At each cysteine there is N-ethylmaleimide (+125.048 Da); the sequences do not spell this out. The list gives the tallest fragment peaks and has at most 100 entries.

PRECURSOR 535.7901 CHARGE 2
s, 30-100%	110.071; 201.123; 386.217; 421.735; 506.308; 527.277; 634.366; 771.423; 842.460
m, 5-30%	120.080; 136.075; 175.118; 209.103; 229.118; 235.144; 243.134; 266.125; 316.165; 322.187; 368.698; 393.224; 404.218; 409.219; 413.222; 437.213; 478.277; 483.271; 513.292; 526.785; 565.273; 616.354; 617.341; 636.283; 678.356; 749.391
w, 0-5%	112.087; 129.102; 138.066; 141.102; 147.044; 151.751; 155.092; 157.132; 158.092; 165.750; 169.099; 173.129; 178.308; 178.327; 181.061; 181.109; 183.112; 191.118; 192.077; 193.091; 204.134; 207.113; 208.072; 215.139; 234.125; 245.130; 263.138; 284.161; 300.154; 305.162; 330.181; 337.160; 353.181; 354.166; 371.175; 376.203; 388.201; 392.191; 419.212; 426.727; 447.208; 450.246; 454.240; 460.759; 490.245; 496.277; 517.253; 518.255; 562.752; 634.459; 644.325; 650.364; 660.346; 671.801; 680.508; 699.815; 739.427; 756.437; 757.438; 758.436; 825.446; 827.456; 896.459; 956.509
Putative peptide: DLAHQLAFR, 0.99
PTMs: none
Calculated monoisotopic mass: 1069.5669 Da
Explained intensity: 80%
Bond coverage: 8 of 8
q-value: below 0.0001
Neutral mass: 1069.566 Da
Termini: one end was not made by the enzyme
Marked peaks:
imm H	110.071
imm R-NH3	112.087
imm F	120.080
y1-NH3	158.092
y1	175.118
internal AH-CO	181.109
a2	201.123
internal AH	209.103
b2	229.118
internal HQ	266.125
b3	300.154
y2-NH3	305.162
y2	322.187
internal AHQ	337.160
y6++	386.217
y3	393.224
a4	409.219
y7-NH3++	413.222
y7++	421.735
b4	437.213
internal LAHQ	450.246
y8++	478.277
y4	506.308
p-H2O++	526.785
p-NH3++	527.277
b5	565.273
y5-NH3	617.341
y5	634.366
a6	650.364
b6-H2O	660.346
b6	678.356
b7	749.391
y6	771.423
y7	842.460
b8	896.459

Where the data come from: Species listed for the study: Yarrowia lipolytica and Rhodotorula toruloides. Proteolysis: trypsin. Fragmentation was carried out by HCD.